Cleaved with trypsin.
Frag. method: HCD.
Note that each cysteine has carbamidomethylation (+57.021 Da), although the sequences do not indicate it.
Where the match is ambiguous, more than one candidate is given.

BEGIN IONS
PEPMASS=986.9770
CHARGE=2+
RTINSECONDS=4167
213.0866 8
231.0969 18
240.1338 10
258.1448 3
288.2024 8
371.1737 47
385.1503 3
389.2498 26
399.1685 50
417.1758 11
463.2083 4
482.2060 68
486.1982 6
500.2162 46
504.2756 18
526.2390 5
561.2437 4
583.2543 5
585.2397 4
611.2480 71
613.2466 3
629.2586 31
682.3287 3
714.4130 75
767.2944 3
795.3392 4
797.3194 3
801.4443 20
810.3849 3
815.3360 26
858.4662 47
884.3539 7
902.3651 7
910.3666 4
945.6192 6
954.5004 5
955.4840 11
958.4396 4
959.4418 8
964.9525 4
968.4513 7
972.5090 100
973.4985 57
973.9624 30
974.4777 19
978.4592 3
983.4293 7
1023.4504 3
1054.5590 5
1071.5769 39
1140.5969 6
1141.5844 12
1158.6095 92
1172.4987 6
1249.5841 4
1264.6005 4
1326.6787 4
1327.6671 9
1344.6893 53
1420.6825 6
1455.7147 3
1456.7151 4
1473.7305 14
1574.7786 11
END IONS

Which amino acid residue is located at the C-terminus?
R, arginine.

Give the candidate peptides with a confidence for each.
{"(-17.03)-QMGVTEWSVNGSPIDTLR": "99%"}

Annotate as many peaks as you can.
{"internal TE-18": 213.0866, "internal TE": 231.0969, "internal GVT-18": 240.1338, "internal GVT": 258.1448, "y_2": 288.2024, "a_4": 371.1737, "y_3": 389.2498, "b_4": 399.1685, "internal TEW": 417.1758, "b_5-18": 482.2060, "b_5": 500.2162, "y_4": 504.2756, "b_6-18": 611.2480, "b_6": 629.2586, "y_6": 714.4130, "b_7-18": 797.3194, "y_7": 801.4443, "b_7": 815.3360, "y_8": 858.4662, "b_8-18": 884.3539, "b_8": 902.3651, "y_9-18": 954.5004, "y_9-17": 955.4840, "y_9": 972.5090, "precursor-17(2+)": 978.4592, "b_9-18": 983.4293, "y_10-17": 1054.5590, "y_10": 1071.5769, "y_11-18": 1140.5969, "y_11-17": 1141.5844, "y_11": 1158.6095, "b_11": 1172.4987, "y_12-18": 1326.6787, "y_12-17": 1327.6671, "y_12": 1344.6893, "y_13-18": 1455.7147, "y_13-17": 1456.7151, "y_13": 1473.7305, "y_14": 1574.7786}

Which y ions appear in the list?
y2, y3, y4, y6, y7, y8, y9, y10, y11, y12, y13 and y14.

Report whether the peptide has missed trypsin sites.
None present.

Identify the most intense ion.
m/z 972.5090 is assigned as y_9, that is, the last 9 residues (NGSPIDTLR), charge 1+.

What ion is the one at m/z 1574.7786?
m/z 1574.7786: y_14, the last 14 residues (TEWSVNGSPIDTLR), charge 1+.